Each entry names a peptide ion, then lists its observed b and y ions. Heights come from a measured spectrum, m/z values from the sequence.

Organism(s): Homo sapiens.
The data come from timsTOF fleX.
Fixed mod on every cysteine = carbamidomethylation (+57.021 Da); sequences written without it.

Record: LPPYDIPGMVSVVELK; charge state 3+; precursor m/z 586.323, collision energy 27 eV
1083.554(24) b10;
984.486(53) b9;
853.445(20) b8;
773.477(42) y7;
699.371(69) b6;
674.408(30) y6;
587.376(25) y5;
586.287(46) b5;
529.799(75) y10^2;
488.308(60) y4;
387.242(100) y7^2

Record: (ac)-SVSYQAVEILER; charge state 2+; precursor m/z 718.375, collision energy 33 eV
1019.504(40) b9;
906.420(21) b8;
777.378(20) b7;
758.441(100) y6;
678.309(38) b6;
607.272(28) b5;
530.330(42) y4;
479.214(33) b4;
417.246(41) y3

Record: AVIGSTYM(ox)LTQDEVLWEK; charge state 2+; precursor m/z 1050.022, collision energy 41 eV
1570.746(43) y12;
1407.682(25) y11;
1260.647(19) y10;
1147.563(24) y9;
1053.529(68) b10;
1046.515(30) y8;
952.481(50) b9;
918.457(49) y7;
839.397(36) b8;
803.430(29) y6;
692.361(58) b7;
674.387(41) y5;
575.319(46) y4;
529.298(23) b6;
462.235(100) y3;
341.218(37) b4;
276.155(52) y2

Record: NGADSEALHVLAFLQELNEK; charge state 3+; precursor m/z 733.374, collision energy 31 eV
1303.726(30) y11;
1204.657(37) y10;
1178.580(36) b12;
1107.543(16) b11;
1091.573(34) y9;
1042.537(89) y19^2;
1026.505(30) b19^2;
1020.536(73) y8;
1014.026(23) y18^2;
994.459(23) b10;
978.507(69) y17^2;
920.994(33) y16^2;
904.963(35) b17^2;
895.390(70) b9;
877.478(48) y15^2;
873.468(24) y7;
848.420(60) b16^2;
812.956(84) y14^2;
783.899(42) b15^2;
760.384(31) y6;
758.332(54) b8;
720.896(19) y12^2;
719.870(62) b14^2;
663.328(48) b13^2;
645.247(36) b7;
632.325(55) y5;
589.794(38) b12^2;
574.210(48) b6;
510.772(72) y8^2;
503.282(17) y4;
448.199(68) b9^2;
437.237(100) y7^2;
390.198(11) y3;
380.695(39) y6^2;
358.136(48) b4

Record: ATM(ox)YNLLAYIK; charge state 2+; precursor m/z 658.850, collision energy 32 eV
1245.655(5) y10;
1170.586(23) b10;
1144.607(16) y9;
1057.502(26) b9;
997.572(54) y8;
894.439(21) b8;
834.508(55) y7;
823.402(20) b7;
720.465(100) y6;
710.318(29) b6;
607.381(62) y5;
597.234(46) b5;
494.297(54) y4;
483.191(26) b4;
423.260(27) y3;
320.127(34) b3;
260.197(39) y2

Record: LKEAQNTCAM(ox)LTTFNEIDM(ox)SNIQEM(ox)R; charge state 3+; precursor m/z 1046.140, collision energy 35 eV
1448.117(55) y24^2;
1279.582(100) b22^2;
1166.019(59) b20^2;
1155.477(30) y9;
1122.503(65) b19^2;
1048.985(48) b18^2;
1016.483(49) b9;
991.471(51) b17^2;
934.930(65) b16^2;
829.861(54) y13^2;
806.383(70) y6;
689.329(84) b12^2;
579.255(67) y4;
578.242(98) y9^2;
451.197(53) y3;
322.154(55) y2

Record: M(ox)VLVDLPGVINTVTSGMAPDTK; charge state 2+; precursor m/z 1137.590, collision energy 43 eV
1587.805(15) y16;
1006.487(17) y10;
841.449(100) b8;
806.371(82) y8;
687.375(62) b6;
574.291(30) b5;
531.277(63) y5;
460.240(58) y4

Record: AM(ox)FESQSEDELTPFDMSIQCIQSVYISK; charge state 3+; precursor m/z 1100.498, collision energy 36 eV
1384.557(35) b12;
1359.635(31) y23^2;
1338.709(59) y11;
1295.606(48) y22^2;
1283.510(42) b11;
1225.625(16) y10;
1097.566(21) y9;
1065.534(61) y18^2;
1041.383(31) b9;
1008.992(98) y17^2;
958.468(54) y16^2;
937.535(9) y8;
926.356(45) b8;
824.451(66) y7;
797.313(43) b7;
713.374(48) y12^2;
710.281(52) b6;
696.393(50) y6;
613.316(51) y10^2;
609.361(22) y5;
510.292(30) y4;
347.229(100) y3

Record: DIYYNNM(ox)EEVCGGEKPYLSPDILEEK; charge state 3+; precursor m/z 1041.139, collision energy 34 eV
1447.149(78) y24^2;
1365.617(62) y23^2;
1303.678(12) y11;
1287.520(48) b10;
1284.086(53) y22^2;
1096.525(53) y19^2;
1096.469(100) b18^2;
1059.409(75) b8;
930.478(42) y8;
917.948(79) y16^2;
843.446(57) y7;
837.933(52) y15^2;
716.390(97) y12^2;
555.245(79) b4;
392.182(34) b3

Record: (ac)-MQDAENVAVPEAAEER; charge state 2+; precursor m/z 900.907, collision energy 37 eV
1313.633(12) y12;
1184.591(23) y11;
1070.548(14) y10;
1000.440(23) b9;
971.479(30) y9;
901.372(20) b8;
900.442(28) y8;
830.335(43) b7;
801.374(100) y7;
731.266(26) b6;
704.321(18) y6;
617.224(25) b5;
575.278(6) y5;
488.181(15) b4;
433.204(30) y3;
417.144(48) b3

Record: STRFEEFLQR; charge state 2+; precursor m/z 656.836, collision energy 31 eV
1010.494(33) b8;
968.484(82) y7;
897.410(53) b7;
750.342(66) b6;
692.373(50) y5;
563.330(100) y4;
345.188(99) b3

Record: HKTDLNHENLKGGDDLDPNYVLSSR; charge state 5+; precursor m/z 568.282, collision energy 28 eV
1393.659(37) y12;
1089.507(27) b9;
1057.499(31) b19^2;
975.464(30) b8;
951.951(76) b17^2;
894.437(49) b16^2;
838.442(39) y7;
837.895(100) b15^2;
780.382(64) b14^2;
724.399(69) y6;
709.363(16) b6;
694.357(43) b12^2;
665.847(17) b11^2;
601.799(74) b10^2;
561.336(27) y5;
545.257(49) b9^2;
488.236(43) b8^2;
482.236(46) b4;
462.267(39) y4;
349.183(14) y3;
266.161(37) b2

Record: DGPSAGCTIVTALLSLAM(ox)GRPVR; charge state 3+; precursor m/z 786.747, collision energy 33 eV
1122.104(46) y22^2;
1093.593(18) y21^2;
1045.066(63) y20^2;
1002.551(63) y9;
1001.550(43) y19^2;
966.032(67) y18^2;
937.521(100) y17^2;
915.519(9) y8;
859.361(19) b9;
857.506(45) y16^2;
806.982(37) y15^2;
802.435(37) y7;
750.440(26) y14^2;
746.277(16) b8;
731.398(27) y6;
700.906(36) y13^2;
645.230(18) b7;
485.199(30) b6;
428.178(37) b5;
357.140(46) b4;
270.108(26) b3

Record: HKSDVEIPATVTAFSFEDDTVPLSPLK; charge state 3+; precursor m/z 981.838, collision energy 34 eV
1594.800(36) y14;
1447.731(31) y13;
1399.200(81) b26^2;
1360.699(76) y12;
1349.706(39) b13;
1294.132(72) b24^2;
1250.616(25) b23^2;
1213.631(60) y11;
1145.547(80) b21^2;
1096.013(57) b20^2;
1068.049(49) y20^2;
977.505(48) b9;
969.562(10) y9;
930.462(62) b17^2;
865.941(40) b16^2;
809.415(54) b7;
797.904(57) y14^2;
792.407(84) b15^2;
748.891(55) b14^2;
724.369(47) y13^2;
675.357(58) b13^2;
654.419(100) y6;
444.282(55) y4;
357.250(31) y3